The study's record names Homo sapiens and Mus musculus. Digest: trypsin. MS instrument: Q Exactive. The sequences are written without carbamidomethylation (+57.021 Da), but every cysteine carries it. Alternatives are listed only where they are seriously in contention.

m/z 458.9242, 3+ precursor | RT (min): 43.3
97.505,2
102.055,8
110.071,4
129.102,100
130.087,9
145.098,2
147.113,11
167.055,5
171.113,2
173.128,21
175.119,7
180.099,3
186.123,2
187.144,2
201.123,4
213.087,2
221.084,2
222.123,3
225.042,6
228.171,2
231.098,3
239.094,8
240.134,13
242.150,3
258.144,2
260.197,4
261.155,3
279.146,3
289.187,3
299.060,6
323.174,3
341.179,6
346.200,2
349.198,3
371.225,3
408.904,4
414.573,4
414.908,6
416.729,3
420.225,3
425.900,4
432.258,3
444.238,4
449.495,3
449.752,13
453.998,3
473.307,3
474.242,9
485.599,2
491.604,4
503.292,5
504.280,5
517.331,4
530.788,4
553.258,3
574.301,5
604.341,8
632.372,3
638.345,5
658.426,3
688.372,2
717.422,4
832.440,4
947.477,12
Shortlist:
* VKSLN[Deamidated]DITAKER: 99%
Elemental formula: C58H103N17O21 | Error: -0.5 ppm | Intensity explained: 20% | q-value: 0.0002 | Protein: ATP synthase peripheral stalk subunit OSCP, mitochondrial (ATP5PO, P48047) | Residues: 89-100
Fragment annotation: 175.12: y1 +R, 432.26: y3 +KE, 503.29: y4 +A, 604.34: y5 +T, 717.42: y6 +I, 416.73: y7^2+ +D, 947.48: y8 +N[Deamidated], 474.24: y8^2+, 530.79: y9^2+ +L, 574.30: y10^2+ +S, 638.35: y11^2+ +K, 425.90: y11^3+, 228.17: b2 +VK, 102.06: immonium E